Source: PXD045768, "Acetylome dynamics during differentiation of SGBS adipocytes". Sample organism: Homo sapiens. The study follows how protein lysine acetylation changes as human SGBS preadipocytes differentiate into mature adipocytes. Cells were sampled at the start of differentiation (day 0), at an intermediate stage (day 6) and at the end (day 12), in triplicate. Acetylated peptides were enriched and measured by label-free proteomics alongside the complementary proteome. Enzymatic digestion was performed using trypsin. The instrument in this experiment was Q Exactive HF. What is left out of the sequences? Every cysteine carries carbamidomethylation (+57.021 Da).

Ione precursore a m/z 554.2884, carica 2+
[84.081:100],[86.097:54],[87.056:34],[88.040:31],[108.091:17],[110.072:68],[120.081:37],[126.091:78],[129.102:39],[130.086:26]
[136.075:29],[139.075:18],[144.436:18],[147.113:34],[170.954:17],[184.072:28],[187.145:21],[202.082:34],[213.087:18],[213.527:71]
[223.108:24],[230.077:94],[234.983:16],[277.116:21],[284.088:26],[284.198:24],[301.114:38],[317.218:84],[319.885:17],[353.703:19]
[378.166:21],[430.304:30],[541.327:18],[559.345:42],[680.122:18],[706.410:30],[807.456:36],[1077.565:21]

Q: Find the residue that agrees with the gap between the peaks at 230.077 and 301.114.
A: The gap amounts to 71.037; the matching residue is alanine (A) at residue mass 71.037.

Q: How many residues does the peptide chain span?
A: The peptide is 9 residues long.

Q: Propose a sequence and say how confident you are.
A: NDATFEIK(+42.01)K, probability 99%

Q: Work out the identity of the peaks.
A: immonium K-17 = 84.081 | b(2) = 230.077 | y(2) = 317.218 | immonium K(ac)-17 = 126.091 | immonium L/I = 86.097 | y(4) = 559.345 | y(1)-18 = 129.102 | b(3) = 301.114 | immonium F = 120.081 | y(6) = 807.456 | a(2) = 202.082 | a(1) = 87.056 | y(1) = 147.113 | immonium D = 88.040 | y(5) = 706.410 | y(3) = 430.304 | y(1)-17 = 130.086 | b(3)-17 = 284.088 | IK(+42.01) internal = 284.198 | TFE internal = 378.166 | FE internal = 277.116 | y(4)-18 = 541.327